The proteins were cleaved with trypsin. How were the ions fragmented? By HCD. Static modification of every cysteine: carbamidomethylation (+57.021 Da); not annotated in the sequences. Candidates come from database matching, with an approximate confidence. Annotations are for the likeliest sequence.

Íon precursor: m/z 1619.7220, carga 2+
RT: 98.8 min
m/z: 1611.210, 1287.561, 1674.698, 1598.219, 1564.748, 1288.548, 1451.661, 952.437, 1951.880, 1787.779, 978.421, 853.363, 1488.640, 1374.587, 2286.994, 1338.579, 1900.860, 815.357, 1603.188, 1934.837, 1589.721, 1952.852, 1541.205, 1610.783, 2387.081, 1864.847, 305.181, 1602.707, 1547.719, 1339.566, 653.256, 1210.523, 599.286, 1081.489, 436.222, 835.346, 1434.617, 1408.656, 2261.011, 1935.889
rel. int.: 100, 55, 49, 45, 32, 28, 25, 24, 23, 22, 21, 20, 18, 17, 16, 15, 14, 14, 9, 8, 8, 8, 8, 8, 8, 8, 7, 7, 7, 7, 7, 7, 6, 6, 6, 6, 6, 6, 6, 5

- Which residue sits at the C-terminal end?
  Lysine, K.

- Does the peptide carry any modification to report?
  Modified: yes (carbamylation on the N-terminus).

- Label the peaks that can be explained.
  305.181 → y3
436.222 → y4
599.286 → y5
653.256 → b5
815.357 → y7
853.363 → b7
952.437 → b8
978.421 → y8
1081.489 → b9
1210.523 → b10
1287.561 → y11
1338.579 → b11
1374.587 → y12
1451.661 → b12
1488.640 → y13
1547.719 → b13-NH3
1564.748 → b13
1611.210 → precursor-NH3 2+
1674.698 → y15
1787.779 → y16
1864.847 → b16
1900.860 → y17
1951.880 → b17
2261.011 → b20
2286.994 → y20

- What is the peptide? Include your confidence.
  [Carbamyl]-DIDHETVVEEQIIGENSPPDYSEYMTGK (0.99)

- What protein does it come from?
  Transcriptional repressor protein YY1 (YY1, P25490), residues 231 to 258.

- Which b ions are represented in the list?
  b5, b7, b8, b9, b10, b11, b12, b13, b16, b17 and b20.